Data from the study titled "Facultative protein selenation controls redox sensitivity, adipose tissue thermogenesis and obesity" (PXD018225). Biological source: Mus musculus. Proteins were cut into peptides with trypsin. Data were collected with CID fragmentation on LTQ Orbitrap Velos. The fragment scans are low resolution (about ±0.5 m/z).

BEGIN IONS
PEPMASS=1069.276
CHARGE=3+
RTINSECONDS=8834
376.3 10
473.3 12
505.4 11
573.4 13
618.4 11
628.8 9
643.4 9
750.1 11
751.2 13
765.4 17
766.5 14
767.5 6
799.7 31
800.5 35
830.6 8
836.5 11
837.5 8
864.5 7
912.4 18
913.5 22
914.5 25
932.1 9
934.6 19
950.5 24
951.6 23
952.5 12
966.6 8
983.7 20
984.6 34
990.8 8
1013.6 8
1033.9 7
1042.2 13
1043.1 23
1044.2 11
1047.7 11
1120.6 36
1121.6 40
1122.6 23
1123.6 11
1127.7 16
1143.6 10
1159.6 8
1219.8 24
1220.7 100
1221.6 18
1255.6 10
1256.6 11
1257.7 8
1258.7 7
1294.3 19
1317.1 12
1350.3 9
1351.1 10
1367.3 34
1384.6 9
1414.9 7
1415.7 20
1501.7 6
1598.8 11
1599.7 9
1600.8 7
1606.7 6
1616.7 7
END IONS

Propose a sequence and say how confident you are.
(tmt)-TLEPNLFDDNIDIFADLTVK(tmt)PK(tmt)
P(correct): 99%
Other contenders: none in contention

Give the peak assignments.
376.3 y1; 473.3 y2; 573.4 b3; 799.7 b12-H2O(2+); 830.6 y3; 966.6 y13(2+); 1013.6 y5-NH3; 1143.6 y6; 1159.6 b8; 1256.6 b9-H2O; 1317.1 y19(2+); 1367.3 b20(2+); 1415.7 b21(2+); 1501.7 b11; 1598.8 b12-H2O; 1599.7 b12-H2O 13C; 1616.7 b12

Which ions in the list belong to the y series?
y1, y2, y3, y6, y13 and y19.

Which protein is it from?
WASH complex subunit 2 (Washc2, Q6PGL7), residues 1250 to 1271.

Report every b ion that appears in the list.
b3, b8, b11, b12, b20 and b21.

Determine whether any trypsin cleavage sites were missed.
No site was missed.